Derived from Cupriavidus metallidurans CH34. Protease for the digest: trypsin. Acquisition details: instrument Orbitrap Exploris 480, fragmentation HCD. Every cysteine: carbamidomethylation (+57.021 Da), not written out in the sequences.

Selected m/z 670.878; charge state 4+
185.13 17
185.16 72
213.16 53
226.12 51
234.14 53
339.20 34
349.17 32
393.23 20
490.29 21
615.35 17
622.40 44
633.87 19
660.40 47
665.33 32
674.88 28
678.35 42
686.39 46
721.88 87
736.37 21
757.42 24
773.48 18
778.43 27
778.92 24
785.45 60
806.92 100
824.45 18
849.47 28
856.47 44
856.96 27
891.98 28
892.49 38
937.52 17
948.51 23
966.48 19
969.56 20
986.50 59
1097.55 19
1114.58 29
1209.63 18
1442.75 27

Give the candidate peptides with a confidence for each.
IVAPQLYIAVGISGAIQHLAGMKDSK (almost certain)

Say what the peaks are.
806.92	y16(2+)
721.88	y14(2+)
185.16	a2
785.45	b7
986.50	y9
213.16	b2
234.14	y2
226.12	int(PQ)
686.39	int(PQLYIA)
622.40	b6
856.47	y17(2+)
678.35	y13(2+)
892.49	y18(2+) 13C
339.20	int(PQL)
349.17	y3
665.33	y6
1114.58	y10
891.98	y18(2+)
849.47	y8
1442.75	y14
778.43	y15(2+)
948.51	y19(2+)
736.37	y7
969.56	b9
1097.55	y10-17
1209.63	y11-18
615.35	int(PQLYI)
185.13	int(IA)

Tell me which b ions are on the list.
b2, b6, b7 and b9.

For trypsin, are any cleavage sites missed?
1 skipped, after K23.

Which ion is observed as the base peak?
m/z 806.92 corresponds to y16(2+), i.e. the last 16 residues (GISGAIQHLAGMKDSK), charge 2+.